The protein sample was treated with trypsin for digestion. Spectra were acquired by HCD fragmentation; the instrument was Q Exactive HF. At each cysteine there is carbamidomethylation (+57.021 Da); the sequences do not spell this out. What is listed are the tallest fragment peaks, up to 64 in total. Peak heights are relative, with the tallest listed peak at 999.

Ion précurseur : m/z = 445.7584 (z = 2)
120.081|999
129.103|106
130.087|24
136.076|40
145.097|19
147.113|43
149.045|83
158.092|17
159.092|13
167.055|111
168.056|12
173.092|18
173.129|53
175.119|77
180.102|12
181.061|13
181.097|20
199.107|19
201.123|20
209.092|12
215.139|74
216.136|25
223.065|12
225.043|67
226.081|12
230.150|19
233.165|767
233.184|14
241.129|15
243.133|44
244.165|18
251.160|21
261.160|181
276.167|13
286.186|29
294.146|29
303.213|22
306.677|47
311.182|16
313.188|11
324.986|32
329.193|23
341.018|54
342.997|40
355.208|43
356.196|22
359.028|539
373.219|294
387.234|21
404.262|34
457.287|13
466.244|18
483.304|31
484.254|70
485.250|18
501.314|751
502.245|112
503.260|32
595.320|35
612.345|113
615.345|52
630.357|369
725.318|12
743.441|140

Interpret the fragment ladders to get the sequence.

Since the precursor at m/z 445.7584 has charge 2+, its neutral mass is 889.502 Da.

y ladder from the C-terminus, baseline water + proton = 19.018:
y1 147.113: +128.095 = K
y2 303.213: +156.100 = R
y3 404.262: +101.049 = T
y4 501.314: +97.052 = P
y5 630.357: +129.043 = E
y6 743.441: +113.084 = L/I
MH+ minus the last y ion: 147.07 = F

FLEPTRK, calculated mass 889.502 Da, is the peptide that was matched. The steps do not tell L from I, so the letters chosen there are not shown by the ladders.

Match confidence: near certain, 99%
Interpreted peaks: 120.08 -> F immonium, 129.10 -> y1-H2O, 130.09 -> y1-NH3, 147.11 -> y1, 181.10 -> int. PT-H2O, 199.11 -> int. PT, 215.14 -> int. LE-CO, 233.17 -> a2, 243.13 -> int. LE, 251.16 -> y4++, 261.16 -> b2, 286.19 -> y2-NH3, 303.21 -> y2, 306.68 -> y5-H2O++, 355.21 -> int. PTR, 387.23 -> y3-NH3, 404.26 -> y3, 483.30 -> y4-H2O, 484.25 -> int. EPTR, 501.31 -> y4, 612.35 -> y5-H2O, 630.36 -> y5, 743.44 -> y6